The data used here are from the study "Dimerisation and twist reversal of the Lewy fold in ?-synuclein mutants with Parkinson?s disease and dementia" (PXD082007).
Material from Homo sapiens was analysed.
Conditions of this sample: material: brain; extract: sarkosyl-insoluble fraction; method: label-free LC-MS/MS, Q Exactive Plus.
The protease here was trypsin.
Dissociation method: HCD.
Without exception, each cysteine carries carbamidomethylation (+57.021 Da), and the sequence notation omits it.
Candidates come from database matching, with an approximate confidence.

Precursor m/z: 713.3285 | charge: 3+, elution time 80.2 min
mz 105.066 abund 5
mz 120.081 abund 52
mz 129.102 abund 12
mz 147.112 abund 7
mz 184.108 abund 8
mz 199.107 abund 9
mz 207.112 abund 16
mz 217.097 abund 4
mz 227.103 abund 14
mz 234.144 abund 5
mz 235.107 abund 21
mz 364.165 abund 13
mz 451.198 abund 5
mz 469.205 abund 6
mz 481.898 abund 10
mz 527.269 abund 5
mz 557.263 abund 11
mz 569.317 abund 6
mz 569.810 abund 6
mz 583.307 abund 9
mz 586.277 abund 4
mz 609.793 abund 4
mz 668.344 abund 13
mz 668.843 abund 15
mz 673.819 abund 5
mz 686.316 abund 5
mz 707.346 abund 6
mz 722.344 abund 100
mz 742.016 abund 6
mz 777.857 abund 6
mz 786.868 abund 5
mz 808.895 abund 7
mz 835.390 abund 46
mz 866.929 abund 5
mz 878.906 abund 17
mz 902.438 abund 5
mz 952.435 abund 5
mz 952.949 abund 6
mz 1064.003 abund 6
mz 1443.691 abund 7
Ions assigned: {"y1 +K": 147.11, "y2 +S": 234.14, "y13 2+": 609.79, "y15 2+ +GA": 673.82, "y16 +P": 1443.69, "y16 2+": 722.34, "y17 2+ +E": 786.87, "y18 2+ +P": 835.39, "y19 2+ +S": 878.91, "y19 3+": 586.28, "y20 2+ +F": 952.44, "b2 +FS": 235.11, "b4 +FS": 469.21, "y1-H2O": 129.10, "y17-H2O 2+": 777.86, "b2-H2O": 217.10, "b3-H2O": 364.17, "b4-H2O": 451.20, "a2": 207.11, "int. PT": 199.11, "int. PE": 227.10, "immonium F": 120.08}
Best hit: FSFSPEPGAGDEARGGGSPTSK, probability 90%
Calculated mass: 2136.9712 Da; Explained intensity: 73%; From protein: Serine/threonine-protein kinase BRSK1 (BRSK1, Q8TDC3); Organism: Homo sapiens; Precursor neutral mass: 2136.964 Da; Residues the ladder does not order: F1-S2, G8-A9, G10-T20